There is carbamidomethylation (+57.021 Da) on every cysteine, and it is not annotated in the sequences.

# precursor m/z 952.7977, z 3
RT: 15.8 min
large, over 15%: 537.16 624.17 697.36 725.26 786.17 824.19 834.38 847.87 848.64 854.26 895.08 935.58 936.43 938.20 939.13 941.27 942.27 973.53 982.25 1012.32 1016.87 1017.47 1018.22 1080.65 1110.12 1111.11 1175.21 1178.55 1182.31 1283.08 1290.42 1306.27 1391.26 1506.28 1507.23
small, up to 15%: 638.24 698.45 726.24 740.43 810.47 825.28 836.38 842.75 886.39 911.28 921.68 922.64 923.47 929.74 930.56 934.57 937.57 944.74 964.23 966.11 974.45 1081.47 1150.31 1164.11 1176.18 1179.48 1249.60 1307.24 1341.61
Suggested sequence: SIDGGAHWSAPAGVANTNGGSDHPQLLAR (99%)
Chemical formula: C121H186N40O41
Precursor error: +0.5 ppm
Explained intensity: 39%
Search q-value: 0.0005
From protein: Glycosyl hydrolase (R38712_00722, A0ABM9IIC9)
Precursor neutral mass: 2855.371 Da
Stretches of unproven order: S1-D3, G4-A6, P11-D22, P24-L26, L27-A28
Ion assignments: 638.24 -> b7; 697.36 -> y6; 698.45 -> y6 isotope; 740.43 -> y14++ or y22+++; 786.17 -> y23+++; 824.19 -> b8; 834.38 -> y7; 847.87 -> y26+++; 854.26 -> y17++ or b18++; 911.28 -> b9; 938.20 -> y19++; 964.23 -> b10-H2O or y20-H2O++; 973.53 -> y20++; 982.25 -> b10; 1012.32 -> b22++; 1017.47 -> y21++; 1080.65 -> b23++; 1110.12 -> y22++; 1150.31 -> b12 or y11; 1178.55 -> y23++; 1249.60 -> b26++; 1306.27 -> b27++ or b14; 1341.61 -> b28++

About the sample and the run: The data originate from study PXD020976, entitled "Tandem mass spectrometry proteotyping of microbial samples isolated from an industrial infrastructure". Microbial isolates from water of two industrial radionuclide storage pools were cultured and identified by tandem mass spectrometry proteotyping (phylopeptidomics). Each isolate proteome was analysed to determine its taxonomy, with no experimental comparison between conditions. The proteins underwent trypsin digestion. Instrument of acquisition: LTQ Orbitrap. Fragment tolerance: 0.5 m/z.